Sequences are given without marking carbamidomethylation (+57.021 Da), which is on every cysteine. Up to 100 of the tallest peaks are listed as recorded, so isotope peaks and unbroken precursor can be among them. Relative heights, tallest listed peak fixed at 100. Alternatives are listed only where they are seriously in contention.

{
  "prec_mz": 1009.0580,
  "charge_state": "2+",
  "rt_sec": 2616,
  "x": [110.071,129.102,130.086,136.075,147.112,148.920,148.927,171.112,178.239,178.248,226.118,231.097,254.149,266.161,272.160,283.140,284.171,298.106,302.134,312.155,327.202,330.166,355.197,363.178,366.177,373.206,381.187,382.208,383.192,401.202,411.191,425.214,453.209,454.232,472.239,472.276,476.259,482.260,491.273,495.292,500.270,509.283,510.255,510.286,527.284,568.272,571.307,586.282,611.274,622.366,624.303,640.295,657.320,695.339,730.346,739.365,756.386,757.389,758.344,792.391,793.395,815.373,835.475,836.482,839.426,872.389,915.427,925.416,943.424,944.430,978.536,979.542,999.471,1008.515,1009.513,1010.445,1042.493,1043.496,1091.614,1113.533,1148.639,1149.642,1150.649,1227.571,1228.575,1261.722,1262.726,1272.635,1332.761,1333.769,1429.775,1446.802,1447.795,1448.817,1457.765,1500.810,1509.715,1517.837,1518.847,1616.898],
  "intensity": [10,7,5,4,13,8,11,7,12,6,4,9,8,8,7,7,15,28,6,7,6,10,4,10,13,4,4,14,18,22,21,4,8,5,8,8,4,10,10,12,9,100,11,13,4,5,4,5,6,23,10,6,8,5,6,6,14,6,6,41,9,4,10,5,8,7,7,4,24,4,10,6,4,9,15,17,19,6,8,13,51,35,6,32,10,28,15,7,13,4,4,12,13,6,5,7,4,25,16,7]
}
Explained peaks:
- H immonium, 110.071
- y1-H2O+, 129.102
- y1-NH3+, 130.086
- y1+, 147.112
- b2+, 171.112
- int(PQ), 226.118
- int(TE), 231.097
- b3-H2O+, 254.149
- y2-H2O+, 266.161
- b3+, 272.160
- y2+, 284.171
- int(ATE), 302.134
- int(TEV-H2O), 312.155
- int(NVL), 327.202
- int(TEV), 330.166
- int(PQH), 363.178
- a4+, 373.206
- b4-H2O+, 383.192
- b4+, 401.202
- a5+, 472.276
- int(LPQH), 476.259
- b5-H2O+, 482.260
- y4-H2O+, 491.273
- b5+, 500.270
- y4+, 509.283
- y4+ 13C, 510.286
- b6+, 571.307
- y5+, 622.366
- b8-NH3+, 739.365
- b8+, 756.386
- b8+ 13C, 757.389
- y7+, 835.475
- y7+ 13C, 836.482
- y8+, 978.536
- y8+ 13C, 979.542
- y9+, 1091.614
- y10+, 1148.639
- y10+ 13C, 1149.642
- y10+ 13C2, 1150.649
- y11+, 1261.722
- y11+ 13C, 1262.726
- y12+, 1332.761
- y12+ 13C, 1333.769
- y13-NH3+, 1429.775
- y13+, 1446.802
- y13+ 13C, 1447.795
- y14-NH3+, 1500.810
- y14+, 1517.837
- y14+ 13C, 1518.847
- y15+, 1616.898
Candidates, best first: {"VATEVANAIGLE(me)NVLPQHK": "probable, 90%"}
Modifications: methylation on E12 | Monoisotopic mass: 2016.1004 Da | Explained intensity: 57% | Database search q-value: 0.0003 | Protein: Ribosomal RNA small subunit methyltransferase G (rsmG, A0A2G8I8A8) | Residues: 103-121 | Species: Prevotella intermedia | Measured neutral mass: 2016.101 Da | Order not shown by the fragments: V1-A2, N13-V14, P16-Q17

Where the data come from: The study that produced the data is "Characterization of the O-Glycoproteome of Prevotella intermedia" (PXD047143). The sample derives from Prevotella intermedia ATCC 25611 = DSM 20706. Sample conditions: strain: ATCC 25611. The peptides result from digestion with trypsin. Spectra were recorded on Orbitrap Fusion Lumos using HCD fragmentation.